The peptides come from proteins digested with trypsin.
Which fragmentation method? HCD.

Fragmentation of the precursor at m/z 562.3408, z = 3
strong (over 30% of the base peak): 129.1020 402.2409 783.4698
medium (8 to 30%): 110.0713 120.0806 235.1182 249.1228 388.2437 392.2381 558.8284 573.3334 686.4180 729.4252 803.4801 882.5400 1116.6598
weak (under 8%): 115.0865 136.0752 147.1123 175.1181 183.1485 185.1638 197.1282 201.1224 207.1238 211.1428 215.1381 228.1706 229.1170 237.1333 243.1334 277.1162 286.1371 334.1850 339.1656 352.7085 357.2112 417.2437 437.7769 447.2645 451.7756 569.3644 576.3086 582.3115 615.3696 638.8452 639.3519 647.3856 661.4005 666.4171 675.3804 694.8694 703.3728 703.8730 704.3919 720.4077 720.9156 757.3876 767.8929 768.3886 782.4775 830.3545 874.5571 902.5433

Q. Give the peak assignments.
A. immonium H = 110.07; y1 = 175.12; int VP = 197.13; int EV-CO = 201.12; int PH-CO = 207.12; b2-NH3 = 211.14; int IQ[+0.9840]-CO = 215.14; b2 = 228.17; int EV = 229.12; int PH = 235.12; int HV = 237.13; int IQ[+0.9840] = 243.13; int PHV = 334.19; b3 = 357.21; y7^2 = 392.24; b7^2 = 402.24; y3 = 417.24; b8^2 = 451.78; y10^2 = 558.83; b5 = 569.36; y5 = 573.33; y11^2 = 615.37; b6 = 666.42; y6 = 686.42; y13-NH3^2 = 720.92; y13^2 = 729.43; y7 = 783.47; b7 = 803.48; y8 = 882.54; b8 = 902.54

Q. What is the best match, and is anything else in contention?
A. VKEVLPHVPLGVIQ[+0.9840]R, 99%

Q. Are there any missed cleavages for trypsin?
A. Yes, 1; the enzyme did not cut after K2.